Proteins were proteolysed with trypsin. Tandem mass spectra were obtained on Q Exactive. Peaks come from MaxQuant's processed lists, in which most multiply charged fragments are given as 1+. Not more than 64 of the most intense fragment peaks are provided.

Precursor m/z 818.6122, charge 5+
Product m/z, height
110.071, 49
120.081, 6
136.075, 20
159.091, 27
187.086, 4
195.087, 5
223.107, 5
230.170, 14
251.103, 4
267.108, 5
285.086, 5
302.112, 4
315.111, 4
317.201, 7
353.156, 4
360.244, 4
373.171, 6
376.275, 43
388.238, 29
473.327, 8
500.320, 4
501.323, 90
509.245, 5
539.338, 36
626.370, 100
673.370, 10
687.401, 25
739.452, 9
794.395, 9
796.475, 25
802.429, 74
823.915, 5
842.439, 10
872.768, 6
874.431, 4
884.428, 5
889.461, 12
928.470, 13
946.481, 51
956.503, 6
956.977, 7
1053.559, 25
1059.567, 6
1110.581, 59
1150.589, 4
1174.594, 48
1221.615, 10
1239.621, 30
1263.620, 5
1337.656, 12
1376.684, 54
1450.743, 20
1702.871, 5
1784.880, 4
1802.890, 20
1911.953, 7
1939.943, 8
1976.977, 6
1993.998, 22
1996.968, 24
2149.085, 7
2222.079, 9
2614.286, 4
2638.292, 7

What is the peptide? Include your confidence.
{"(tmt)-SALWDSGLDYLHGTGHGVGSFLNVHEGPC(cam)GISYK(tmt)": 0.99}

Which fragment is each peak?
376.275 = y1, 539.338 = y2, 626.370 = y3, 739.452 = y4, 796.475 = y5, 956.503 = y6, 1053.559 = y7, 1110.581 = y8, 1239.621 = y9, 1376.684 = y10, 1702.871 = y13, 1993.998 = y16, 317.201 = b1, 388.238 = b2, 501.323 = b3, 687.401 = b4, 802.429 = b5, 889.461 = b6, 946.481 = b7, 1059.567 = b8, 1174.594 = b9, 1337.656 = b10, 1450.743 = b11, 794.395 = b12^2, 1802.890 = b15, 1939.943 = b16, 1996.968 = b17, 2614.286 = b23, 1221.615 = y9-H2O, 1976.977 = y16-NH3, 928.470 = b7-H2O, 1784.880 = b15-H2O, 2222.079 = b20-H2O, 360.244 = a2, 473.327 = a3, 1911.953 = a16, 195.087 = int HG, 223.107 = int SY-CO, 251.103 = int SY, 267.108 = int HE, 302.112 = int WD, 315.111 = int GPC(cam), 353.156 = int HGTG, 373.171 = int DSGL, 110.071 = Imm-H, 120.081 = Imm-F, 136.075 = Imm-Y, 159.091 = Imm-W, 230.170 = cleaved tag

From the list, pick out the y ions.
y1, y2, y3, y4, y5, y6, y7, y8, y9, y10, y13 and y16.

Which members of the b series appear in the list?
b1, b2, b3, b4, b5, b6, b7, b8, b9, b10, b11, b12, b15, b16, b17 and b23.

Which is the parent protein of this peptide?
Xaa-Pro aminopeptidase 1 (XPNPEP1, Q9NQW7), residues 474 to 507.

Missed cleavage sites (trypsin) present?
No missed sites.